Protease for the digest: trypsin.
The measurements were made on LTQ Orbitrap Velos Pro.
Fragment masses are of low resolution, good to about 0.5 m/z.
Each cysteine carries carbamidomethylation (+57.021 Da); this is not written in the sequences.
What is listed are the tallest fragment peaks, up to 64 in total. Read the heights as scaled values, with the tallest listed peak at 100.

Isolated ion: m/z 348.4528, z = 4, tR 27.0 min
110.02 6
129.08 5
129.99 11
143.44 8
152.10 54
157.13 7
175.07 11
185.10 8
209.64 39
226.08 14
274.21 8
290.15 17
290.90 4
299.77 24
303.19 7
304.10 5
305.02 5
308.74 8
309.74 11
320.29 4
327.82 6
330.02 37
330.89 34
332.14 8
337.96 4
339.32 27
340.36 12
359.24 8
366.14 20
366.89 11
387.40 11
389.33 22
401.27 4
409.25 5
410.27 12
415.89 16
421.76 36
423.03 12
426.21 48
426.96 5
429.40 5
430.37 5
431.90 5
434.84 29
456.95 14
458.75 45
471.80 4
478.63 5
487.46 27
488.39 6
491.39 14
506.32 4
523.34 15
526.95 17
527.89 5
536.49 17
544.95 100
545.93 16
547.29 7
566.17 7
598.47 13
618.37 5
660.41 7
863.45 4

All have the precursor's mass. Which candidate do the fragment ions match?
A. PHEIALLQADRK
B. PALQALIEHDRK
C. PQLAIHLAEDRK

C, that is, PQLAIHLAEDRK. Looking at matched b and y ions, we get 13 for A, 11 for B and 26 for C.

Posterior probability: 99%
Assignments:
303.19: y2+
152.10: y2++
209.64: y3++
547.29: y4+
274.21: y4++
618.37: y5+
309.74: y5++
366.14: y6++
434.84: y7++
491.39: y8++
526.95: y9++
389.33: y10+++
226.08: b2+
339.32: b3+
410.27: b4+
523.34: b5+
660.41: b6+
387.40: b7++
423.03: b8++
487.46: b9++
544.95: b10++
415.89: b11+++
129.08: y1-H2O+
401.27: y3-NH3+
506.32: b5-NH3+
110.02: H immonium